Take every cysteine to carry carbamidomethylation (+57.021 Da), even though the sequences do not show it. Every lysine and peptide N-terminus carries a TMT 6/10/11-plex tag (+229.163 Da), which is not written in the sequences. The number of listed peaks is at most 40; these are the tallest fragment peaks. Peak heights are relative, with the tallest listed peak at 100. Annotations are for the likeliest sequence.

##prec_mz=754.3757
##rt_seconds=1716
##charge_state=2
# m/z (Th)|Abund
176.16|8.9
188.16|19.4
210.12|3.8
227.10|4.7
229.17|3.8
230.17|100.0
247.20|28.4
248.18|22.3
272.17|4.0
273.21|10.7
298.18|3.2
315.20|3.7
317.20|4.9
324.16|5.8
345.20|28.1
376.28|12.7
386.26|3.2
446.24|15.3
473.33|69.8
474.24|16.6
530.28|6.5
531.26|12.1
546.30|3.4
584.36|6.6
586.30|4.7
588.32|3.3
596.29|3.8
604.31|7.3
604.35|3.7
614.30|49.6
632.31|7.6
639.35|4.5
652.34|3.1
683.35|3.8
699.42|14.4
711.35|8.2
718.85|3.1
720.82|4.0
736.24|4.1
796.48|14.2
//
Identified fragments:
* 227.10 = int(PE)
* 230.17 = tag ion
* 317.20 = a(1)
* 324.16 = int(PPE)
* 345.20 = b(1)
* 376.28 = y(1)
* 446.24 = a(2)
* 473.33 = y(2)
* 474.24 = b(2)
* 531.26 = b(3)
* 584.36 = y(3)-H2O
* 614.30 = b(4)-H3PO4
* 699.42 = y(4)
* 711.35 = b(5)-H3PO4
* 796.48 = y(5)
Sequences that fit:
1. DEGT[+79.9663]PPEPK (0.99)
Elemental formula: C57[13C]8H105N12[15N]2O24P | Calculated monoisotopic mass: 1506.7373 Da | Error: -0.3 ppm | Matched intensity: 68% | Bond coverage: 7 of 8 | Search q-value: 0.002 | Source protein: Talin-2 (TLN2, Q9Y4G6) | Location: 1840-1848 | Organism: Homo sapiens | Stretches of unproven order: P6-E7

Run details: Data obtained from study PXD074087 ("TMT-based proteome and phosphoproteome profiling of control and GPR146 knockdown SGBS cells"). The sample is from Homo sapiens. Conditions of this sample: strain: SGBS; material: preadipocyte cells; extract: TiO2-enriched phosphopeptides; multiplexed conditions: control and GPR146 knockdown, 3 replicates each. enzyme=trypsin. Instrument: Orbitrap Fusion Lumos (fragmentation by HCD).